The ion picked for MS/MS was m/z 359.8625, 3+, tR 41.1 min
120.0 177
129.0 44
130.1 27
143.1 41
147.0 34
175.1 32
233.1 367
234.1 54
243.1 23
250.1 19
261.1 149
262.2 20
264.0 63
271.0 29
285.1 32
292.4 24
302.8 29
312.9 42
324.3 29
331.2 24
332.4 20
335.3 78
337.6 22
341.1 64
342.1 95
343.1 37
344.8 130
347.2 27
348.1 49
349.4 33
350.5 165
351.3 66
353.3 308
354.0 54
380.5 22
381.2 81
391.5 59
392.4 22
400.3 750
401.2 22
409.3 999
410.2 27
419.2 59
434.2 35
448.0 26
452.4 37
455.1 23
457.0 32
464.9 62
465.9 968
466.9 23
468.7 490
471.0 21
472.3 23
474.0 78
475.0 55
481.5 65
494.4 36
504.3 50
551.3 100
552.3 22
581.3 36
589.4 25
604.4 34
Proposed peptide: FLEHGLAYK
Probability: 99%
Runners-up: -
PTMs: none
Elemental formula: C52H76N12O13
Monoisotopic mass: 1076.5655 Da
Matched intensity: 56%
Bond coverage: 6 of 8
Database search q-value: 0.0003
Organism: Clostridioides difficile
Residues the ladder does not order: G5-L6, A7-Y8
Peak annotations: 147.0 y1; 381.2 y3; 551.3 y5; 344.8 y6++; 409.3 y7++; 465.9 y8++; 261.1 b2; 400.3 y7-H2O++; 233.1 a2; 120.0 F immonium; 552.3 y5 13C

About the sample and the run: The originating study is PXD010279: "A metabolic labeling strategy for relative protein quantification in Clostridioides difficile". Sample source (organism): Clostridioides difficile 630. Sample conditions: strain: 630Δerm; material: cells; extract: cytosolic protein fraction; medium: brain heart infusion (BHI) complex medium; time: late exponential phase; internal standard: 15N-labelled cells grown on 15N-CDCM. Proteins were digested with trypsin. Fragmentation by CID; spectra measured on LTQ Orbitrap Velos. Expect fragment mass errors of up to 0.5 m/z.